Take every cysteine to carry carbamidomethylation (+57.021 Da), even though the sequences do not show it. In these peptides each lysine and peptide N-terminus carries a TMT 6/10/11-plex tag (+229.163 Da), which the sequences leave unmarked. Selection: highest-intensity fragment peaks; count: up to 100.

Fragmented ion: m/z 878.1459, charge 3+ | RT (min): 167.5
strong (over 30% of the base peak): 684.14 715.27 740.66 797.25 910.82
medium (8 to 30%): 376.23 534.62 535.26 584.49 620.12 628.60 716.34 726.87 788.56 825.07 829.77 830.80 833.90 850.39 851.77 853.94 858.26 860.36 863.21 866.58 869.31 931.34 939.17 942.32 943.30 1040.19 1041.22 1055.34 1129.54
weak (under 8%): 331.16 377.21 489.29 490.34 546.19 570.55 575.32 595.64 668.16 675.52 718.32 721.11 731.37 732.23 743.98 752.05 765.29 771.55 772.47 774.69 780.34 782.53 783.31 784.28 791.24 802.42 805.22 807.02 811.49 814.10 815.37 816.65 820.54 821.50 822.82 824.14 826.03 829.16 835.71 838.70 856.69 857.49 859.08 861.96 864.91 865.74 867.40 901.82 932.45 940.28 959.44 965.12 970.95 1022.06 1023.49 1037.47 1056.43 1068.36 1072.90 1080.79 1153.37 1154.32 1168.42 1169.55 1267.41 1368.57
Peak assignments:
  331.16 b1
  376.23 y1
  377.21 y1 13C
  489.29 y2
  490.34 y2 13C
  534.62 b7++
  584.49 b8++ or y9-H3PO4++
  620.12 b9++
  684.14 b10++ or y11-H3PO4++
  715.27 y4
  716.34 y4 13C
  740.66 b11++
  797.25 b12++
  851.77 y13++
  910.82 b15-H3PO4++
  931.34 b6
  932.45 b6 13C
  939.17 y6
  940.28 y6 13C
  942.32 y7-H3PO4
  1040.19 y7
  1055.34 y8-H3PO4
  1068.36 b7
  1129.54 b18++
  1153.37 y8
  1154.32 y8 13C
  1168.42 y9-H3PO4
  1169.55 y9-H3PO4 13C
Hits:
- TPFQVEHVAQLLTGS[Phospho]PELK (95%)
- TPFQVEHVAQLLT[Phospho]GSPELK (5%)
Localization is not certain.
Modifications: phosphorylation on S15
Chemical formula: C111[13C]8H193N26[15N]2O36P
Error: +3.0 ppm
Share of listed intensity explained: 54%
Bond coverage: 10 of 18
Neutral mass: 2631.416 Da
Order not fixed by the main ion series: P2-E6, V8-A9, Q10-L11, G14-S15, P16-E17

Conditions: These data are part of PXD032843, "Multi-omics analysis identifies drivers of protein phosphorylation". Material from Mus musculus was analysed. Sample details: strain: Collaborative Cross strains (mixed in multiplex); material: liver; treatment: fasted 6 hours; extract: Fe-NTA phosphopeptide enrichment; multiplexed samples: male and female mice of 58 Collaborative Cross strains plus pooled reference. Proteins were subjected to digestion with trypsin. The experiment used CID for fragmentation. Fragment masses are of low resolution, good to about 0.5 m/z.